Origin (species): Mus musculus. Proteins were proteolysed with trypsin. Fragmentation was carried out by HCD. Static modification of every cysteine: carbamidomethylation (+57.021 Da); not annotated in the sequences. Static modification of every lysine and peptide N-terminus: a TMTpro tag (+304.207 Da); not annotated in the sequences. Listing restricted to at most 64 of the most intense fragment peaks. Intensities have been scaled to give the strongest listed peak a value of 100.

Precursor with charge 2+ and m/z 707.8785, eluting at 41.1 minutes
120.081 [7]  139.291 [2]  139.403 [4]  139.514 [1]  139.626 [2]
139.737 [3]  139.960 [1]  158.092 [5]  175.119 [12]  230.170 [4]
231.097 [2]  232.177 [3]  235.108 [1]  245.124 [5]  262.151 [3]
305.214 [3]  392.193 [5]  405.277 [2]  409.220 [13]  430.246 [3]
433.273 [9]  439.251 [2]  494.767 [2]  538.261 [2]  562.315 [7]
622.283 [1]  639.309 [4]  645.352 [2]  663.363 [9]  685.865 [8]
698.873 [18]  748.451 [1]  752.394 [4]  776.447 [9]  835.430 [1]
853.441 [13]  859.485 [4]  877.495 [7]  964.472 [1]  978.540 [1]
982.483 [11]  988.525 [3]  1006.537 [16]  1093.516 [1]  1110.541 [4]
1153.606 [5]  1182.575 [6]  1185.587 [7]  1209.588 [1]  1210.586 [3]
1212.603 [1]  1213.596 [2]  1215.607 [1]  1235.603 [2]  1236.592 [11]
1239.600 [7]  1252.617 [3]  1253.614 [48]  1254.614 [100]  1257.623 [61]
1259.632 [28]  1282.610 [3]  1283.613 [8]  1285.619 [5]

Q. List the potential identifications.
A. QETLTEFSR
Assignment confidence: high, 99%

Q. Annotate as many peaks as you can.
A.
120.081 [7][imm(F)]  139.291 [2][?]  139.403 [4][?]  139.514 [1][?]  139.626 [2][?]
139.737 [3][?]  139.960 [1][?]  158.092 [5][y(1)-NH3]  175.119 [12][y(1)]  230.170 [4][?]
231.097 [2][?]  232.177 [3][?]  235.108 [1][?]  245.124 [5][y(2)-NH3]  262.151 [3][y(2)]
305.214 [3][cleaved tag]  392.193 [5][y(3)-NH3]  405.277 [2][a(1)]  409.220 [13][y(3)]  430.246 [3][?]
433.273 [9][b(1)]  439.251 [2][?]  494.767 [2][?]  538.261 [2][y(4)]  562.315 [7][b(2)]
622.283 [1][y(5)-NH3]  639.309 [4][y(5)]  645.352 [2][b(3)-H2O]  663.363 [9][b(3)]  685.865 [8][?]
698.873 [18][precursor-H2O++]  748.451 [1][a(4)]  752.394 [4][y(6)]  776.447 [9][b(4)]  835.430 [1][y(7)-H2O]
853.441 [13][y(7)]  859.485 [4][b(5)-H2O]  877.495 [7][b(5)]  964.472 [1][y(8)-H2O]  978.540 [1][a(6)]
982.483 [11][y(8)]  988.525 [3][b(6)-H2O]  1006.537 [16][b(6)]  1093.516 [1][?]  1110.541 [4][?]
1153.606 [5][b(7)]  1182.575 [6][?]  1185.587 [7][?]  1209.588 [1][?]  1210.586 [3][?]
1212.603 [1][?]  1213.596 [2][?]  1215.607 [1][?]  1235.603 [2][?]  1236.592 [11][?]
1239.600 [7][?]  1252.617 [3][?]  1253.614 [48][?]  1254.614 [100][?]  1257.623 [61][?]
1259.632 [28][?]  1282.610 [3][?]  1283.613 [8][?]  1285.619 [5][?]

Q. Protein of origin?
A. IQ calmodulin-binding motif-containing protein 1 (Iqcb1, Q8BP00), residues 264 to 272.

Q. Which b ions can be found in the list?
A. b1, b2, b3, b4, b5, b6 and b7.

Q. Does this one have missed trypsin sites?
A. Zero.

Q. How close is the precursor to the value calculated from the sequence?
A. The mass error is 0.0 ppm, as the calculated m/z is 707.8785.